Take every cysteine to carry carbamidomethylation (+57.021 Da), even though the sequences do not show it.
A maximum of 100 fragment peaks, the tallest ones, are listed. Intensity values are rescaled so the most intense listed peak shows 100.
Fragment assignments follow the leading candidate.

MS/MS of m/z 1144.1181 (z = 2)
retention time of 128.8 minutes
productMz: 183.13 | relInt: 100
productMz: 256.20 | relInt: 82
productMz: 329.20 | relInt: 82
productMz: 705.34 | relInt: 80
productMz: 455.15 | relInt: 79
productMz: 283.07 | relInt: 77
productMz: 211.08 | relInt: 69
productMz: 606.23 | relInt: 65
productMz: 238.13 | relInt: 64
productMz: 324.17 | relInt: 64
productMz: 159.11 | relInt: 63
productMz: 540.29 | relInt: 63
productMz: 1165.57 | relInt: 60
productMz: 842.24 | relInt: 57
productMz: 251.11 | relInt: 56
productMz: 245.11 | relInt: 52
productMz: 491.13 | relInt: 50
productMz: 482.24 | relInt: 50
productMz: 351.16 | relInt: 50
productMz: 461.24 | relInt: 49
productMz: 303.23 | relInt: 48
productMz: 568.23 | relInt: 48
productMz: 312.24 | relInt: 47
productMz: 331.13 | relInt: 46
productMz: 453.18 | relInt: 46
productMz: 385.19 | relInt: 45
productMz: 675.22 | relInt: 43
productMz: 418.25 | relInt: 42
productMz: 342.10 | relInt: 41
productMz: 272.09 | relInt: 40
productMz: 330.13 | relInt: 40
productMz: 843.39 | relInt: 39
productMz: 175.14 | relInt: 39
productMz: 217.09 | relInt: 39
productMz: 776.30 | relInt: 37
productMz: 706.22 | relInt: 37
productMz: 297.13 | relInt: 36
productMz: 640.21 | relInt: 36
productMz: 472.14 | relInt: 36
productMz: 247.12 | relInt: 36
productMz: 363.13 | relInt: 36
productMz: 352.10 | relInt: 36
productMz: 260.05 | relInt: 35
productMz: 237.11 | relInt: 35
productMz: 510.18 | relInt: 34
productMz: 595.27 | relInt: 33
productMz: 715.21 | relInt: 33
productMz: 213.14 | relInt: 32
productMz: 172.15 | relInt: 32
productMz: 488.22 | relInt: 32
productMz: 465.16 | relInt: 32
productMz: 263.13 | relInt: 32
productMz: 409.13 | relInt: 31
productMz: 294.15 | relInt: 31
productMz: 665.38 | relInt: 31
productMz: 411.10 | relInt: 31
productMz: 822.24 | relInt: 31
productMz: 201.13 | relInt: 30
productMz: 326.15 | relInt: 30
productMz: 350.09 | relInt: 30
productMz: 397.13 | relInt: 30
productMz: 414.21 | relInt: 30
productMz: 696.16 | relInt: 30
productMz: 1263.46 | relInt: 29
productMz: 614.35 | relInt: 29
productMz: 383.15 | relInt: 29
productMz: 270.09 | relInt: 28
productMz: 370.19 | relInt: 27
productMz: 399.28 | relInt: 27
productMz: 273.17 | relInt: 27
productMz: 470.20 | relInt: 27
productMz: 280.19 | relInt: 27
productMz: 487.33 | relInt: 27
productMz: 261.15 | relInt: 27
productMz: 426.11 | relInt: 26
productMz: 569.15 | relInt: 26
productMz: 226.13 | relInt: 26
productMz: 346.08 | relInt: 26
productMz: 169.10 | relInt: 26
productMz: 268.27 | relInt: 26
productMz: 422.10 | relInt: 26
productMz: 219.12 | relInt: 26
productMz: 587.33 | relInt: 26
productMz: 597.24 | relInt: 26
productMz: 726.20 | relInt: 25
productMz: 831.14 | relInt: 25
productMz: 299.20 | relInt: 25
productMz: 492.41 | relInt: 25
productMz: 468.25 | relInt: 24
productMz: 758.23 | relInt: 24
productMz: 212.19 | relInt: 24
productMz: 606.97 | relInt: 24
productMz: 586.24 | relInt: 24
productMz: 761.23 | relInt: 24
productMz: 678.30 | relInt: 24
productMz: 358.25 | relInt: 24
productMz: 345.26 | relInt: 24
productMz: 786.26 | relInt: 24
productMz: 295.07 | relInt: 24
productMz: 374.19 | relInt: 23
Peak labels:
  491.13 y4
  606.23 y5
  705.34 y6
  842.24 y7
  1165.57 y10
  510.18 b4
  172.15 a2
  159.11 immonium W
  706.22 y6 13C
  843.39 y7 13C
Proposed peptides: {"KAFYPGTLPFPLLHVDTGWK": "good"}
PTMs: none
Chemical formula: C113H163N25O26
Calculated monoisotopic mass: 2286.2201 Da
Mass error: +0.7 ppm
Bond coverage: 6 of 19
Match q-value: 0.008
Protein match: Sulfate adenylyltransferase subunit 2 (cysD, Q8X7X4)
Residues: 49-68
Species: Escherichia coli
Neutral mass: 2286.222 Da

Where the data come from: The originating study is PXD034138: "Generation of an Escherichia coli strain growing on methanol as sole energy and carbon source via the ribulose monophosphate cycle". The sample was taken from Escherichia coli. Recorded for this sample: material: cells. The enzyme used for digestion was trypsin. Acquired on Orbitrap Fusion Lumos. Fragment tolerance: 0.5 m/z.